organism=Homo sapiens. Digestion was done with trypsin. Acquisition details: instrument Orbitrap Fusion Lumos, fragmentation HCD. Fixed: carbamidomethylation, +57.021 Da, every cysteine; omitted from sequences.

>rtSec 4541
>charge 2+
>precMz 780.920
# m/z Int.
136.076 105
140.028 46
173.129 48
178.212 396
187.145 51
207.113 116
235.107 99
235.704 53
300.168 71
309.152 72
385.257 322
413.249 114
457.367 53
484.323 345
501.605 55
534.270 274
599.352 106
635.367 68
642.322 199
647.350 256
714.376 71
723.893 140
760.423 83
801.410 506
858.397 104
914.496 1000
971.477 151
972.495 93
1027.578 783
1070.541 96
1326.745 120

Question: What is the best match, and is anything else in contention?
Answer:
1. YAGK(gg)ILSDDVPIR (99%)

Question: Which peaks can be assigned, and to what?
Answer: 914.496 y8 | 1027.578 y9 | 801.410 y7 | 484.323 y4 | 385.257 y3 | 534.270 b4 | 647.350 b5 | 1326.745 y11 | 207.113 a2 | 413.249 internal-GK(gg)I | 599.352 y5 | 136.076 imm(Y) | 235.107 b2 | 760.423 b6 | 300.168 internal-GK(gg) | 714.376 y6 | 635.367 y10(2+)

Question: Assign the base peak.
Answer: The signal at m/z 914.496 is annotated y8: the last 8 residues (LSDDVPIR), charge 1+.

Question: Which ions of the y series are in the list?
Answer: y3, y4, y5, y6, y7, y8, y9, y10 and y11.